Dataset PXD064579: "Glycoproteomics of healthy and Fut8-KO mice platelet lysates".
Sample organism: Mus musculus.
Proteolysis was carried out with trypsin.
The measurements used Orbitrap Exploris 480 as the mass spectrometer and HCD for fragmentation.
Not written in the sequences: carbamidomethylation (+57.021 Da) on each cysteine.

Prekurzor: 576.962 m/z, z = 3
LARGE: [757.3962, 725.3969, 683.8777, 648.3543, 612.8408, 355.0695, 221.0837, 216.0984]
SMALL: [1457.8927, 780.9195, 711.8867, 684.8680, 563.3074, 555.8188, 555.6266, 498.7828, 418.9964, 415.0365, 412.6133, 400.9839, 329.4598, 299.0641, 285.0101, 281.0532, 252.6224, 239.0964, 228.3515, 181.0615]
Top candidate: SQM(+15.99)AAVEPERTPLQR, 90%
Mods: oxidation on M3 | Calculated mass: 1727.8625 Da | Share of listed intensity explained: 45% | Cleavages seen: 6 of 14 | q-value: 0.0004 | Protein match: Sarcoplasmic/endoplasmic reticulum calcium ATPase 3 (Atp2a3, Q64518) | Species: Mus musculus | Measured neutral mass: 1727.864 Da
Labelled peaks:
b2 216.0984
y8²⁺ 498.7828
precursor-CH4SO³⁺ 555.6266
y9²⁺ 563.3074
y10²⁺ 612.8408
y11²⁺ 648.3543
y12²⁺ 683.8777
y13-CH4SO²⁺ 725.3969
y13²⁺ 757.3962